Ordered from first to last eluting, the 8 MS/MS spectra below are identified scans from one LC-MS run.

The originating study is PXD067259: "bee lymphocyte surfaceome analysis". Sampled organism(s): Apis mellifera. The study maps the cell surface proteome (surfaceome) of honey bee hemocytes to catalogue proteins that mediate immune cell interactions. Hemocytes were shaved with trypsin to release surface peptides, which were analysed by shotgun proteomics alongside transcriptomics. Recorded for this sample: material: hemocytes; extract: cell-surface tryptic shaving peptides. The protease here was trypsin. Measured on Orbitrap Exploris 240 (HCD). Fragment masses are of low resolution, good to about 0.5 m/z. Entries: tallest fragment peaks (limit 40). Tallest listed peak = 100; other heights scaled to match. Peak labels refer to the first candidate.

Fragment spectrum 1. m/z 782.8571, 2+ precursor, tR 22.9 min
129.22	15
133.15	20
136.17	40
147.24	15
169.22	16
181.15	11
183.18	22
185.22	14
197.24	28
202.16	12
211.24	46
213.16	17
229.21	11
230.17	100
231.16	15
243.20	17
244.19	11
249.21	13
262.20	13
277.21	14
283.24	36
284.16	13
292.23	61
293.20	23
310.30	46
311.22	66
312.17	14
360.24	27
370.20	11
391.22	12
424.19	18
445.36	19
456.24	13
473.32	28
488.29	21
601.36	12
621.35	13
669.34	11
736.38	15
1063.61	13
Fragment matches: 129.22 = y1-H2O; 147.24 = y1; 202.16 = a2; 213.16 = b2-NH3; 230.17 = b2; 262.20 = y2; 360.24 = a4; 370.20 = b4-H2O; 391.22 = y3; 473.32 = a5; 621.35 = y5; 736.38 = y6; 1063.61 = y9
Sequences that fit:
* NDTGIDLVDTEEDK selected as M+1, 0.99

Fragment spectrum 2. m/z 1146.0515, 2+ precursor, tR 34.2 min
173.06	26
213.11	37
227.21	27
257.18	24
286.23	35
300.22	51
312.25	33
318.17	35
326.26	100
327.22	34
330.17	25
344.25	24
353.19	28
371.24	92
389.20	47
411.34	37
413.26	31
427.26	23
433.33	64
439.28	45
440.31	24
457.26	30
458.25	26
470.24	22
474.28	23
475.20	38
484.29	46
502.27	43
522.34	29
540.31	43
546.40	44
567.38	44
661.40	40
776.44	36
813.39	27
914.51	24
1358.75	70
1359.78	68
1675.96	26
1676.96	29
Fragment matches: 173.06 = a2; 312.25 = b3-H2O; 330.17 = b3; 413.26 = b4-H2O; 433.33 = y4; 474.28 = a5; 484.29 = b5-H2O; 502.27 = b5; 546.40 = y5; 661.40 = y6; 776.44 = y7; 813.39 = b8-H2O; 914.51 = b9-H2O; 1358.75 = y12; 1359.78 = y12 M+1; 1675.96 = y15; 1676.96 = y15 M+1
Sequences that fit:
* ISETALTDTPEENIDDISQAK selected as M+1, 0.90

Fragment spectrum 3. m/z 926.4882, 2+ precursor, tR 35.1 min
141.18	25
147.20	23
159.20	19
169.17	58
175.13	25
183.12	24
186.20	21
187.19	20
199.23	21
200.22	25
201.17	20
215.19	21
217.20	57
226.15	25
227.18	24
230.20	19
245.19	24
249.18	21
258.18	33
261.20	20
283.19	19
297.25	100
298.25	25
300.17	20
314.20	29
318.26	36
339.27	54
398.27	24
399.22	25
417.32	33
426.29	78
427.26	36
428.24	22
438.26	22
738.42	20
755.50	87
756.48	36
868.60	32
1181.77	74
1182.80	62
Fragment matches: 147.20 = y1; 217.20 = a2; 245.19 = b2; 261.20 = y2; 300.17 = y3-H2O; 314.20 = a3; 318.26 = y3; 399.22 = y4-H2O; 417.32 = y4; 738.42 = y7-NH3; 755.50 = y7; 756.48 = y7 M+1; 868.60 = y8; 1181.77 = y11; 1182.80 = y11 M+1
Sequences that fit:
* IMPAQEPTDLPLQVGNK selected as M+1, 0.99

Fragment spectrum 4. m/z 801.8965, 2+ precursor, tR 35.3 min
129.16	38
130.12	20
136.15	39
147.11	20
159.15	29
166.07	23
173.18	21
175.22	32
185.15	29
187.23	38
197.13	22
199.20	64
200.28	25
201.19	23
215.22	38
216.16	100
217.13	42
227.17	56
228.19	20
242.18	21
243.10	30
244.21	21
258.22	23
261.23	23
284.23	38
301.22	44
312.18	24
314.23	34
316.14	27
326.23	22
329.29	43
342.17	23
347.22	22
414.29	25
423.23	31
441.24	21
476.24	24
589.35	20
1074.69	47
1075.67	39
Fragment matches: 129.16 = y1-H2O; 147.11 = y1; 199.20 = b2-NH3; 216.16 = b2; 258.22 = y2-H2O; 301.22 = a3; 312.18 = b3-NH3; 329.29 = b3; 347.22 = y3; 476.24 = y4; 589.35 = y5; 1074.69 = y9; 1075.67 = y9 M+1
Sequences that fit:
* SQLAELQEDLEAEK, 0.99

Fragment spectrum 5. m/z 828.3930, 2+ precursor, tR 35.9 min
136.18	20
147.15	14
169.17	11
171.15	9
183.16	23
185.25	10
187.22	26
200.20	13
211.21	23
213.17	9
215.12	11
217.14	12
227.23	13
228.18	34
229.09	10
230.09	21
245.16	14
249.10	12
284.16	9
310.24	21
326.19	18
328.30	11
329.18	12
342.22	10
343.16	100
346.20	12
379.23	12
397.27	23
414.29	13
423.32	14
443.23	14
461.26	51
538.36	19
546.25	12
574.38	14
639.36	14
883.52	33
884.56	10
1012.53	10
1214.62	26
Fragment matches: 136.18 = immonium Y; 147.15 = y1; 200.20 = a2; 211.21 = b2-NH3; 228.18 = b2; 310.24 = y2; 326.19 = b3-NH3; 343.16 = b3; 414.29 = a4; 423.32 = y3; 538.36 = y4; 639.36 = y5; 883.52 = y7; 884.56 = y7 M+1; 1012.53 = y8; 1214.62 = y10
Sequences that fit:
* LNDVSDEPFTDLYK, 0.99

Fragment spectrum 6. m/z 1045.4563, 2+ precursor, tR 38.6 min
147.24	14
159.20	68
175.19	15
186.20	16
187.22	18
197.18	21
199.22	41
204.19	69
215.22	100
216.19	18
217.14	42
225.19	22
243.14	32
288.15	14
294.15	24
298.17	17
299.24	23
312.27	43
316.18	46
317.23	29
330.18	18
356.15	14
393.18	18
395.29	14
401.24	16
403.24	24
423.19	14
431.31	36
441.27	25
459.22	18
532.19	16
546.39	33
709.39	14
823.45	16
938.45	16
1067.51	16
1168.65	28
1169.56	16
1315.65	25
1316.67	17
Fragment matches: 147.24 = y1; 159.20 = immonium W; 186.20 = y2-H2O; 187.22 = y2-NH3; 204.19 = y2; 215.22 = a2; 225.19 = b2-H2O; 243.14 = b2; 299.24 = y3-H2O; 312.27 = b3-H2O; 317.23 = y3; 330.18 = b3; 431.31 = y4; 441.27 = b4-H2O; 459.22 = b4; 546.39 = y5; 709.39 = y6; 823.45 = y7; 938.45 = y8; 1067.51 = y9; 1168.65 = y10; 1169.56 = y10 M+1; 1315.65 = y11; 1316.67 = y11 M+1
Sequences that fit:
* EISEWEFTEDNYDNIGK selected as M+1, 0.99

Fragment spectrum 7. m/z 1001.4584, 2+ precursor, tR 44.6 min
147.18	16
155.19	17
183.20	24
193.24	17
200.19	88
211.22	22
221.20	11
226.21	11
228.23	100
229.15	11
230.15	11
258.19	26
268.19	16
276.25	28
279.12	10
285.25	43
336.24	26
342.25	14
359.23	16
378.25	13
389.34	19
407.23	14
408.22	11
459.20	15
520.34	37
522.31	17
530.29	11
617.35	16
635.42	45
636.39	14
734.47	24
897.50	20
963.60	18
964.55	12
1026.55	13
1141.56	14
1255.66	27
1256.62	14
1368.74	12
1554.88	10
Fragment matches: 147.18 = y1; 200.19 = a2; 211.22 = b2-NH3; 228.23 = b2; 258.19 = y2-H2O; 268.19 = b3-NH3; 276.25 = y2; 285.25 = b3; 389.34 = y3; 520.34 = y4; 617.35 = b6-NH3 or y5-H2O; 635.42 = y5; 636.39 = y5 M+1; 734.47 = y6; 897.50 = y7; 1026.55 = y8; 1141.56 = y9; 1255.66 = y10; 1256.62 = y10 M+1; 1368.74 = y11; 1554.88 = y13
Sequences that fit:
* NLGYDALNDEYVDMIEK, 0.99

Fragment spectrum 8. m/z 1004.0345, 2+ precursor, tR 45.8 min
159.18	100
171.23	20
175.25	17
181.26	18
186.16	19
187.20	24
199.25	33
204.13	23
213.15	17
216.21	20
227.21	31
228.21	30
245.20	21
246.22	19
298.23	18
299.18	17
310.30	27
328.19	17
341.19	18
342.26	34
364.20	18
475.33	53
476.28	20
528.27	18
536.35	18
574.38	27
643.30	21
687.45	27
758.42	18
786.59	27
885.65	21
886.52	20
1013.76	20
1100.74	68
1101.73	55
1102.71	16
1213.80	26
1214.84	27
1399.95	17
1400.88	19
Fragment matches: 171.23 = b2-H2O; 175.25 = y1; 246.22 = b3; 341.19 = b4-H2O; 475.33 = y5; 476.28 = y5 M+1; 574.38 = y6; 643.30 = y13 2+; 687.45 = y7; 786.59 = y8; 885.65 = y9; 1013.76 = y10; 1100.74 = y11; 1101.73 = y11 M+1; 1213.80 = y12; 1399.95 = y14
Sequences that fit:
* TSGLTM(+15.99)DAISQVVLVGAATR selected as M+1, 0.99